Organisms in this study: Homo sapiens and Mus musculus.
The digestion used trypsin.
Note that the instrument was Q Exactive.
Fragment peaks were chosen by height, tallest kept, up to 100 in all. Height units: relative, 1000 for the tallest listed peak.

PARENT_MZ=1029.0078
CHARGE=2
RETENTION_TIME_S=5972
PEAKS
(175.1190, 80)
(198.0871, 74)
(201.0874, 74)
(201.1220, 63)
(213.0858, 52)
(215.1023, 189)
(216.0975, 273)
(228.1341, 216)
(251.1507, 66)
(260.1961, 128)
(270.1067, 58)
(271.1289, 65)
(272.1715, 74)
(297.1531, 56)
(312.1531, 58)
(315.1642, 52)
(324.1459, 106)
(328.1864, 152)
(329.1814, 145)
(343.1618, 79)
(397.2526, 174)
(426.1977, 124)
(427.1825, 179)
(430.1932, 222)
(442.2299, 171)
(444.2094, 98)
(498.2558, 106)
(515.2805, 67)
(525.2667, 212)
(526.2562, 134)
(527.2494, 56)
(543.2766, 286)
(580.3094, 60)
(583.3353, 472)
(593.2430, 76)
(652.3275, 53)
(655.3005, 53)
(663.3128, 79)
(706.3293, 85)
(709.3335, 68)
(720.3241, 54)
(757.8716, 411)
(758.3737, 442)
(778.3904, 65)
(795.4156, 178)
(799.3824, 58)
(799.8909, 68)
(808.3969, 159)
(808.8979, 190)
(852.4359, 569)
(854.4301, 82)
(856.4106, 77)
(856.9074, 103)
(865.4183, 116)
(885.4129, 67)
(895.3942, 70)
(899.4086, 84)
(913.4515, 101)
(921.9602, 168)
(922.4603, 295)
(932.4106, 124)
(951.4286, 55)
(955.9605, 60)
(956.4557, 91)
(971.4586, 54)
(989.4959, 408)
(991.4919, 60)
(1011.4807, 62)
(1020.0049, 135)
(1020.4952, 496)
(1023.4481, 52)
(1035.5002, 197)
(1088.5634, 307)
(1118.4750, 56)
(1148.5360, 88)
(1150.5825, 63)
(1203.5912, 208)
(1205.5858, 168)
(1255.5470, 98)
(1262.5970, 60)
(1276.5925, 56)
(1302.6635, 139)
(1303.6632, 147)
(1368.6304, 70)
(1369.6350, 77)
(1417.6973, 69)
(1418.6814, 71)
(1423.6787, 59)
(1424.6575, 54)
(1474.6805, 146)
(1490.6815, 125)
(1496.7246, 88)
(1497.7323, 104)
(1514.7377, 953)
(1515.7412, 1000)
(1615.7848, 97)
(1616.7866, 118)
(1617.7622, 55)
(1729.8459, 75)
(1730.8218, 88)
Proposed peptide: VDINTPDVDVHGPDWHLK
Confidence: near certain
Also possible: n/a
Modified residues: none
Chemical formula: C92H137N25O29
Theoretical neutral mass: 2056.0014 Da
Bond coverage: 15 of 17
Order not shown by the fragments: V1-D2, P13-D14
Ions assigned: y2 260.1961, y3 397.2526, y4 583.3353, y6 795.4156, y7 852.4359, y8 989.4959, y9 1088.5634, y10 1203.5912, y11 1302.6635, y12 1417.6973, y13 1514.7377, y13^2+ 757.8716, y14 1615.7848, y14^2+ 808.3969, y15^2+ 865.4183, y16^2+ 921.9602, b2 215.1023, b3 328.1864, b4 442.2299, b5 543.2766, b8 854.4301, b11 1205.5858, b12 1262.5970, b14 1474.6805, b16^2+ 899.4086, b17^2+ 955.9605, y6-NH3 778.3904, y13-H2O 1496.7246, y14-NH3^2+ 799.8909, y15-H2O^2+ 856.4106, y15-NH3^2+ 856.9074, y16-NH3^2+ 913.4515, b5-H2O 525.2667, b5-NH3 526.2562, a5 515.2805, precursor-H2O^2+ 1020.0049, precursor-NH3^2+ 1020.4952, internal NT-H2O 198.0871, internal PD 213.0858, internal NT 216.0975, internal IN 228.1341, internal HL 251.1507, internal GPD 270.1067, internal PDV 312.1531, internal WH 324.1459, internal INT 329.1814, internal DIN 343.1618, internal PDVD 427.1825, internal DINT 444.2094, internal PDVDVH 663.3128, y13^2+ iso1 758.3737, y14^2+ iso1 808.8979, y16^2+ iso1 922.4603, b17^2+ iso1 956.4557, y11 iso1 1303.6632, y13-H2O iso1 1497.7323, y13 iso1 1515.7412, y14 iso1 1616.7866